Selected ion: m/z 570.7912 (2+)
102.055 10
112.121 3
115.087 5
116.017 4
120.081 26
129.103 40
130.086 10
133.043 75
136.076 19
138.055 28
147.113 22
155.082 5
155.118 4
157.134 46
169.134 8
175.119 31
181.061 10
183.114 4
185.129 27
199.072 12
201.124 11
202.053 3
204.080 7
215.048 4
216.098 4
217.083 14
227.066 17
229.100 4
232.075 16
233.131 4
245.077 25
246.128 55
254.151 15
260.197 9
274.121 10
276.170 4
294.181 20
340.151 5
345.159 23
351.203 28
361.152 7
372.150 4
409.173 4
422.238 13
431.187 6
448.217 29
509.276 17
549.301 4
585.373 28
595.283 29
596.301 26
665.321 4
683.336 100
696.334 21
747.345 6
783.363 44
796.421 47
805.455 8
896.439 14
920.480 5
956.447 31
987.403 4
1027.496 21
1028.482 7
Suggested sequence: IAC(cam)LSSSAGFK (confidence 99%)
Modified residues: carbamidomethylation on C3
Formula: C49H81N13O16S
Theoretical neutral mass: 1139.5645 Da
Error: +2.9 ppm
Bonds covered: 10 of 10
Neutral mass: 1139.568 Da
What each peak is: {"147.113": "y1", "294.181": "y2", "351.203": "y3", "422.238": "y4", "509.276": "y5", "596.301": "y6", "683.336": "y7", "796.421": "y8", "956.447": "y9", "1027.496": "y10", "185.129": "b2", "345.159": "b3", "129.103": "y1-H2O", "130.086": "y1-NH3", "276.170": "y2-H2O", "665.321": "y7-H2O", "157.134": "a2", "183.114": "internal LS-H2O", "201.124": "internal LS", "204.080": "internal AC(cam)-CO", "216.098": "internal SAG", "232.075": "internal AC(cam)", "246.128": "internal C(cam)L-CO", "274.121": "internal C(cam)L", "361.152": "internal C(cam)LS", "120.081": "immonium F", "133.043": "immonium C(cam)"}
Likely also present: EDLSTFGSER (2+), giving y1 175.119, b2 245.077, y4 448.217, y5 595.283, y6 696.334, y7 783.363

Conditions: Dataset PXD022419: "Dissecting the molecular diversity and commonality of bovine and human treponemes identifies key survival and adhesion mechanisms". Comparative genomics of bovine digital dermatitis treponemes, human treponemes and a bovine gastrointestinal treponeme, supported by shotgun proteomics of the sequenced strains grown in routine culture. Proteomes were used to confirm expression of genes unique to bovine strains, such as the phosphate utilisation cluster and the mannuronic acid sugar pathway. Sample conditions: organism: Treponema pedis; material: cell pellet. Proteins were proteolysed with trypsin. The data come from Q Exactive.